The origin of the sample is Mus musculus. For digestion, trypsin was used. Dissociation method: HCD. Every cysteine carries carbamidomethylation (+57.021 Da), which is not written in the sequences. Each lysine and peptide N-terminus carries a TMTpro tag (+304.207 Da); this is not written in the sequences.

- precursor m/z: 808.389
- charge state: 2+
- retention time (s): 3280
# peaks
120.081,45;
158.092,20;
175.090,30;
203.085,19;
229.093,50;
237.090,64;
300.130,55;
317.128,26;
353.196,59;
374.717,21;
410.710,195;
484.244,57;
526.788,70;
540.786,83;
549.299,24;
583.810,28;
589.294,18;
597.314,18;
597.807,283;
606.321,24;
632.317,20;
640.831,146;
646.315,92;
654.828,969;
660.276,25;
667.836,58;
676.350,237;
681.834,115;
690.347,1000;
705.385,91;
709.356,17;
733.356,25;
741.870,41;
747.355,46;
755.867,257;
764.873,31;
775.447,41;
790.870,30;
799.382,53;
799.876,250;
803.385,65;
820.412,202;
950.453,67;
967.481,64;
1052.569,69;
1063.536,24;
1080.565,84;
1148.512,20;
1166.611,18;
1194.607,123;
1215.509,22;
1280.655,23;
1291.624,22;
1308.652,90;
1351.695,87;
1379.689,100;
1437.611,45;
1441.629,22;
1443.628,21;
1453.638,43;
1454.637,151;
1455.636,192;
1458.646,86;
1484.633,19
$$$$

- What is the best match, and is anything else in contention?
  1. REDDFLNNAMS (prob. 99%)

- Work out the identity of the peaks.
  imm F 120.081
internal AM-CO 175.090
internal AM 203.085
internal NN 229.093
y2 237.090
internal NNA 300.130
internal NAM 317.128
b5²⁺ 484.244
b6²⁺ 540.786
b7-NH3²⁺ 589.294
b7²⁺ 597.807
b8-NH3²⁺ 646.315
b8²⁺ 654.828
b9-NH3²⁺ 681.834
b9²⁺ 690.347
b3 705.385
b10-NH3²⁺ 747.355
b10²⁺ 755.867
prec-H2O²⁺ 799.382
prec-NH3²⁺ 799.876
b4-NH3 803.385
b4 820.412
b5-NH3 950.453
b5 967.481
a6 1052.569
b6-NH3 1063.536
b6 1080.565
a7 1166.611
b7 1194.607
a8 1280.655
b8-NH3 1291.624
b8 1308.652
a9 1351.695
b9 1379.689

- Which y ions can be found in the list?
  y2.

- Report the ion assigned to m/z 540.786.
  m/z 540.786 is assigned as b6²⁺, that is, the first 6 residues (REDDFL), charge 2+.